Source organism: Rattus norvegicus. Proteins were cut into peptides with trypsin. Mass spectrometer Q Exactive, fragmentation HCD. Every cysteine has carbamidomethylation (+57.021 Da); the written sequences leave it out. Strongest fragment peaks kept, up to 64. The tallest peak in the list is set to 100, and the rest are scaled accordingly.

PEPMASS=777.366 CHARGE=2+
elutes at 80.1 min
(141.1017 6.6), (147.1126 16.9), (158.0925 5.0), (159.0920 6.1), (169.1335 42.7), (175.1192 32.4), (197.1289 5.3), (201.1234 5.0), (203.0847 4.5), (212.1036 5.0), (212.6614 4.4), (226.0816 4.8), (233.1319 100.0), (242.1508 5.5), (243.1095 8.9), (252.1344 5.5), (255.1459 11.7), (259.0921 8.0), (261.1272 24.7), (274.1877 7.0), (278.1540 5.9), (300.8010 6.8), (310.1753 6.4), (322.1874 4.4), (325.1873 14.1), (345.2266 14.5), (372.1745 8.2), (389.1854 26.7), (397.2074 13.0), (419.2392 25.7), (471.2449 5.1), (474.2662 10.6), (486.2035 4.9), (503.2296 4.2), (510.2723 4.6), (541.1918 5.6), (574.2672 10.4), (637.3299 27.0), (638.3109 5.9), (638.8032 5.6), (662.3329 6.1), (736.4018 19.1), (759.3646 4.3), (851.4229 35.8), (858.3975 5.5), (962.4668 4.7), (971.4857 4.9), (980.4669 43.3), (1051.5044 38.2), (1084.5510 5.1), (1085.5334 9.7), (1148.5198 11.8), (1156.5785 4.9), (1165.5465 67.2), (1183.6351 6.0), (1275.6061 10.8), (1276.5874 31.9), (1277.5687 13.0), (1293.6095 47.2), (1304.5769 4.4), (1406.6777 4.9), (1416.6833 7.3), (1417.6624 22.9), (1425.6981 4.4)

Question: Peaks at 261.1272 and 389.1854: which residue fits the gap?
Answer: The separation is 128.0582, consistent with glutamine (Q) at residue mass 128.0586.

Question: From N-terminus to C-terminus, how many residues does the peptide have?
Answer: Residue count: 13.

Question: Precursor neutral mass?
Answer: A neutral mass of 1552.717 Da follows from (m/z − 1.00728) × 2.

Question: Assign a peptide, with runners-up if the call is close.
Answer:
- M(ox)IQNAEDVYEAVR, probability 0.99

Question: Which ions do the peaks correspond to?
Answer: 158.0925 [y1-17]; 175.1192 [y1]; 197.1289 [b2-64]; 233.1319 [a2]; 242.1508 [IQ internal]; 243.1095 [QN internal]; 261.1272 [b2]; 274.1877 [y2]; 325.1873 [b3-64]; 345.2266 [y3]; 389.1854 [b3]; 474.2662 [y4]; 486.2035 [b4-17]; 503.2296 [b4]; 574.2672 [b5]; 637.3299 [y5]; 638.3109 [y11-18^2]; 638.8032 [y11-17^2]; 736.4018 [y6]; 851.4229 [y7]; 962.4668 [y8-18]; 980.4669 [y8]; 1051.5044 [y9]; 1148.5198 [y10-17]; 1165.5465 [y10]; 1275.6061 [y11-18]; 1276.5874 [y11-17]; 1293.6095 [y11]; 1406.6777 [y12]